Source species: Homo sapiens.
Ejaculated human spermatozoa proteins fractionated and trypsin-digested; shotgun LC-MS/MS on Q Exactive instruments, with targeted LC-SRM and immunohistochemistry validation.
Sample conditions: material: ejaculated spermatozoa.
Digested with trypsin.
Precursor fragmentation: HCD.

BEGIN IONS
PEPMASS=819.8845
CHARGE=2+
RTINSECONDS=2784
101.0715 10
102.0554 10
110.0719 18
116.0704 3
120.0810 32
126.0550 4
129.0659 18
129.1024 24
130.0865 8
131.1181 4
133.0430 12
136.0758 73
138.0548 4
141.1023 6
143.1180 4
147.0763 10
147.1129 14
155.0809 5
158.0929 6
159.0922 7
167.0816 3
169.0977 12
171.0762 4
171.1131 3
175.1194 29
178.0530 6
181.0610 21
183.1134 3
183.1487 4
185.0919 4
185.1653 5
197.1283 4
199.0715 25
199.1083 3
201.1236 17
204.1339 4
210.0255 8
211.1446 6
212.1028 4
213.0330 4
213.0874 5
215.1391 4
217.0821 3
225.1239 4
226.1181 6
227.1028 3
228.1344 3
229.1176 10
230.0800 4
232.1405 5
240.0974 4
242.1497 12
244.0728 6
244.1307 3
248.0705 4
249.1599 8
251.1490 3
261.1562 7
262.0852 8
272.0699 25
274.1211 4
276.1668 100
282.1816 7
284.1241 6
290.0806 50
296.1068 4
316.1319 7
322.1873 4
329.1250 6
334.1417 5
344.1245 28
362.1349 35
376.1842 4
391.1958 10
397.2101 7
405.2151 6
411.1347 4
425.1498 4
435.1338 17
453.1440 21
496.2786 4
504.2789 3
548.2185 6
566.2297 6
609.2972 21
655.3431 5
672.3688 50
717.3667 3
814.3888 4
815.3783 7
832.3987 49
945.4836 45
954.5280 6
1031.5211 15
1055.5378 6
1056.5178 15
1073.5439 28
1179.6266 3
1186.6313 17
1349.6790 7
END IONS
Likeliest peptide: [+42.0106]-SC[+57.0215]YLQLC[+57.0215]PALDTR (confidence 99%)
PTMs: acetylation on the N-terminus, carbamidomethylation on C2 and carbamidomethylation on C7; Molecular formula: C69H111N19O23S2; Monoisotopic mass: 1637.7542 Da; Precursor error: +0.2 ppm; Explained intensity: 61%; Bonds covered: 10 of 12; From protein: Golgi-associated RAB2 interactor protein 4 (GARIN4, Q8IYT1); Organism: Homo sapiens; Measured neutral mass: 1637.754 Da; Residues whose order the peaks leave open: S1-C2, P8-A9
Explained peaks:
| m/z | ion |
|---|---|
| 101.07 | imm. Q |
| 102.06 | a1 |
| 133.04 | imm. C(cam) |
| 136.08 | imm. Y |
| 141.10 | PA-CO internal |
| 158.09 | y1-NH3 |
| 169.10 | PA internal |
| 175.12 | y1 |
| 199.07 | DT-H2O internal |
| 201.12 | LD-CO internal |
| 217.08 | DT internal |
| 229.12 | LD internal |
| 242.15 | LQ internal |
| 262.09 | a2 |
| 272.07 | b2-H2O |
| 274.12 | LC[+57.0215] internal |
| 276.17 | y2 |
| 282.18 | PAL internal |
| 290.08 | b2 |
| 391.20 | y3 |
| 397.21 | PALD internal |
| 405.22 | YLQ internal |
| 425.15 | a3 |
| 435.13 | b3-H2O |
| 453.14 | b3 |
| 504.28 | y4 |
| 548.22 | b4-H2O |
| 566.23 | b4 |
| 655.34 | y6-NH3 |
| 672.37 | y6 |
| 814.39 | y7-H2O |
| 815.38 | y7-NH3 |
| 832.40 | y7 |
| 945.48 | y8 |
| 1055.54 | y9-H2O |
| 1056.52 | y9-NH3 |
| 1073.54 | y9 |
| 1186.63 | y10 |
| 1349.68 | y11 |